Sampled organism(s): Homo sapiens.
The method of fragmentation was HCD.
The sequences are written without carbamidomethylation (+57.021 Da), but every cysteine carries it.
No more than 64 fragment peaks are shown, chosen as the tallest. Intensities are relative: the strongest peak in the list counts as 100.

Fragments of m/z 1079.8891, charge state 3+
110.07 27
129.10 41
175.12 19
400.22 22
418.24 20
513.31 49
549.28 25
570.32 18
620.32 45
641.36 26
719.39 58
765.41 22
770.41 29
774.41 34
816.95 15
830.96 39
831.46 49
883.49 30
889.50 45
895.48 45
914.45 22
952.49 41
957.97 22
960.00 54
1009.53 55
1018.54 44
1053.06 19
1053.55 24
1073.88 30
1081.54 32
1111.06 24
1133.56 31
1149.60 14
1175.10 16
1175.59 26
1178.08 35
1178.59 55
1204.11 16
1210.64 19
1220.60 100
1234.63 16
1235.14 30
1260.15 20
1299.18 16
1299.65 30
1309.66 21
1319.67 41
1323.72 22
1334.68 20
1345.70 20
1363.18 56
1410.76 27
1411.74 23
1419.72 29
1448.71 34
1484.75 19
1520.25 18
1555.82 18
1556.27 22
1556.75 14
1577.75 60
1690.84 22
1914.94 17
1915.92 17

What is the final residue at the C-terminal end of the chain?
Arginine, written R.

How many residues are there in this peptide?
32 amino acid residues.

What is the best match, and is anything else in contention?
KAAELGAELGAQAISHLEEVSDEGIVAMATAR (prob. 99%)

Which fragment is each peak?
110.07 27 immonium H
129.10 41 ?
175.12 19 y1
400.22 22 b4
418.24 20 y4
513.31 49 b5
549.28 25 y5
570.32 18 b6
620.32 45 y6
641.36 26 b7
719.39 58 y7
765.41 22 b16-H2O(2+)
770.41 29 b8
774.41 34 b16(2+)
816.95 15 ?
830.96 39 b17(2+)
831.46 49 b17(2+) isotope
883.49 30 b9
889.50 45 y9
895.48 45 b18(2+)
914.45 22 y17(2+)
952.49 41 ?
957.97 22 y18(2+)
960.00 54 b19(2+)
1009.53 55 b20(2+)
1018.54 44 y10
1053.06 19 b21(2+)
1053.55 24 ?
1073.88 30 precursor-H2O(3+)
1081.54 32 ?
1111.06 24 ?
1133.56 31 y11
1149.60 14 ?
1175.10 16 b23(2+)
1175.59 26 b23(2+) isotope
1178.08 35 y23(2+)
1178.59 55 y23(2+) isotope
1204.11 16 ?
1210.64 19 b13
1220.60 100 y12
1234.63 16 y24(2+)
1235.14 30 y24(2+) isotope
1260.15 20 b25(2+)
1299.18 16 ?
1299.65 30 ?
1309.66 21 b26(2+)
1319.67 41 y13
1323.72 22 b14
1334.68 20 y26(2+)
1345.70 20 ?
1363.18 56 y27(2+)
1410.76 27 b15
1411.74 23 ?
1419.72 29 y28(2+)
1448.71 34 y14
1484.75 19 ?
1520.25 18 ?
1555.82 18 ?
1556.27 22 ?
1556.75 14 ?
1577.75 60 y15
1690.84 22 y16
1914.94 17 y18
1915.92 17 ?

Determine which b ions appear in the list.
b4, b5, b6, b7, b8, b9, b13, b14, b15, b16, b17, b18, b19, b20, b21, b23, b25 and b26.

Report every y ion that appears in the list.
y1, y4, y5, y6, y7, y9, y10, y11, y12, y13, y14, y15, y16, y17, y18, y23, y24, y26, y27 and y28.

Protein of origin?
Probable imidazolonepropionase (AMDHD1, Q96NU7), residues 268 to 299.